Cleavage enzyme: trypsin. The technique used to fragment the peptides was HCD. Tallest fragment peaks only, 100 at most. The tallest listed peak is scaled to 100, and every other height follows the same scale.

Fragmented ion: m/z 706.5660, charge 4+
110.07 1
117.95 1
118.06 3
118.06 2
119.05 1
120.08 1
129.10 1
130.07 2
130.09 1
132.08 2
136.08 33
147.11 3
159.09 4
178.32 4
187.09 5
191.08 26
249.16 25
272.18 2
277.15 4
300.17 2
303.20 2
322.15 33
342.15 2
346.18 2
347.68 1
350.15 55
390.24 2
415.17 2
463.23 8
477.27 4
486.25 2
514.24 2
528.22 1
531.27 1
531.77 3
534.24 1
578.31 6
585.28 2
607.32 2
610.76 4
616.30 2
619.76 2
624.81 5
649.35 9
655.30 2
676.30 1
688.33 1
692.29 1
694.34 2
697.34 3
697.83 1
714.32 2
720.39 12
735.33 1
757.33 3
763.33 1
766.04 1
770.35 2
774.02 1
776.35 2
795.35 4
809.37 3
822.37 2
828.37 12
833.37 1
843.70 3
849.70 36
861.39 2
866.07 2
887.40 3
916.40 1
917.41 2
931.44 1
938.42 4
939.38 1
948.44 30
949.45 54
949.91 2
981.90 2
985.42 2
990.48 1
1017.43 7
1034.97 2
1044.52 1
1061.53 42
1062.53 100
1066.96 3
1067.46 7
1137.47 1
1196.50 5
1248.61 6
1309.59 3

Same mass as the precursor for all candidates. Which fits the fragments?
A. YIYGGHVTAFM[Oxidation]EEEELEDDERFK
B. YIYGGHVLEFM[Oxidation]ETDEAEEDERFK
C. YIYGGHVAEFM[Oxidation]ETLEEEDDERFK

Candidate C: YIYGGHVAEFM[Oxidation]ETLEEEDDERFK. How many b and y ions match? 16 for A, 11 for B and 22 for C.

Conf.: 99%
Peaks accounted for: 147.11 y1, 694.34 y5, 347.68 y5++, 809.37 y6, 938.42 y7, 1067.46 y8, 534.24 y8++, 1196.50 y9, 1309.59 y10, 655.30 y10++, 770.35 y12++, 917.41 y14++, 981.90 y15++, 1017.43 y16++, 1066.96 y17++, 757.33 y18+++, 776.35 y19+++, 795.35 y20+++, 849.70 y21+++, 887.40 y22+++, 277.15 b2, 990.48 b9, 129.10 y1-H2O, 130.09 y1-NH3, 949.91 y15-CH4SO++, 1034.97 y17-CH4SO++, 249.16 a2, 415.17 YGGH internal, 110.07 imm H, 120.08 imm F, 136.08 imm Y
Probably co-isolated: YWLC[Nethylmaleimide]AATSSGVK (2+, m/z 705.84): 303.20 y3, 350.15 b2, 390.24 y4, 463.23 b3, 477.27 y5, 578.31 y6, 649.35 y7, 720.39 y8, 833.37 b6, 948.44 y9, 1061.53 y10